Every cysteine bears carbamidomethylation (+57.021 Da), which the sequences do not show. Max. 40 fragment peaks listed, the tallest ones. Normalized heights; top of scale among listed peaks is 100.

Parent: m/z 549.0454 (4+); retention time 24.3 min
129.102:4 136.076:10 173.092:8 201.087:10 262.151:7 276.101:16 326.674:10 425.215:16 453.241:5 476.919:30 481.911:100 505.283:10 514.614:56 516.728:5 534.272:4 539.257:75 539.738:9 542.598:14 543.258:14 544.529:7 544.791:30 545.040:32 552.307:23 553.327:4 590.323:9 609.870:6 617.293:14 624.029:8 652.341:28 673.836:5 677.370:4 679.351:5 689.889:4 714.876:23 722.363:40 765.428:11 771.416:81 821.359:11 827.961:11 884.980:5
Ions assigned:
m/z 262.151: y2 +SR
m/z 425.215: y3 +Y
m/z 539.257: y4 +N
m/z 652.341: y5 +I
m/z 326.674: y5 2+
m/z 765.428: y6 +L
m/z 624.029: y16 3+
m/z 677.370: y17 3+ +C
m/z 679.351: b11 2+
m/z 453.241: b11 3+
m/z 714.876: b12 2+ +A
m/z 476.919: b12 3+
m/z 771.416: b13 2+ +L
m/z 514.614: b13 3+
m/z 827.961: b14 2+ +I
m/z 552.307: b14 3+
m/z 884.980: b15 2+ +N
m/z 590.323: b15 3+
m/z 544.791: precursor-NH3 4+
m/z 173.092: int(EA-CO)
m/z 201.087: int(EA)
m/z 136.076: immonium Y
m/z 545.040: precursor-NH3 4+ 13C
Putative peptide: YCVRPKKPAQEALINYSR (very likely, 90%)
Chemical formula: C97H157N29O27S
Calculated monoisotopic mass: 2192.1524 Da
Precursor error: +0.0 ppm
Intensity explained: 65%
Residues whose order the peaks leave open: V3-E11, S17-R18

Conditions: MS/MS fragmentation: HCD. No biological sample was used; the peptides were synthesised.